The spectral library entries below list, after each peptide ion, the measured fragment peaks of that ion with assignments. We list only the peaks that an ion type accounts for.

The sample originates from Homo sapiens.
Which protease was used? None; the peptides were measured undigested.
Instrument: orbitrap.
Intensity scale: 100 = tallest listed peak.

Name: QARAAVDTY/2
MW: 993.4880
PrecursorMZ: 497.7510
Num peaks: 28
136.0761 47 imm(Y)
182.0817 45 y1
189.0875 7 internal-DT-CO
199.0722 2 internal-DT-H2O
215.1030 1 internal-VD
217.0827 7 internal-DT
240.6383 3 b5-H2O²⁺
265.1190 3 y2-H2O
283.1299 12 y2
339.1780 2 b3-NH3
356.2051 4 b3
380.1459 5 y3-H2O
399.2485 2 a4
410.2159 4 b4-NH3
427.2423 2 b4
480.2678 2 b5-H2O
481.2531 17 b5-NH3
569.3537 23 a6
579.3398 2 b6-H2O
580.3219 9 b6-NH3
597.3483 18 b6
694.3647 29 b7-H2O
695.3493 18 b7-NH3
712.3757 100 b7
777.3967 3 y7-H2O
785.4330 9 a8
796.4042 3 b8-NH3
813.4263 9 b8
Est. probability: 99%

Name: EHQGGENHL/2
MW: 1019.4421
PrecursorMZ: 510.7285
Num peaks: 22
84.0449 13 imm(E-H2O)
86.0968 20 imm(L/I)
102.0551 7 a1
110.0714 91 imm(H)
239.1135 7 a2
249.0979 100 b2-H2O
266.1244 11 internal-HQ
267.1084 93 b2
269.1602 25 y2
377.1561 20 b3-H2O
383.2015 11 y3
395.1671 25 b3
609.2609 9 y6-NH3
620.2430 12 b6-H2O
626.2888 68 y6
734.2824 19 b7-H2O
736.3370 18 y7-H2O
737.3206 75 y7-NH3
752.2937 9 b7
754.3467 23 y7
889.3511 29 b8
891.4058 45 y8
Est. probability: 99%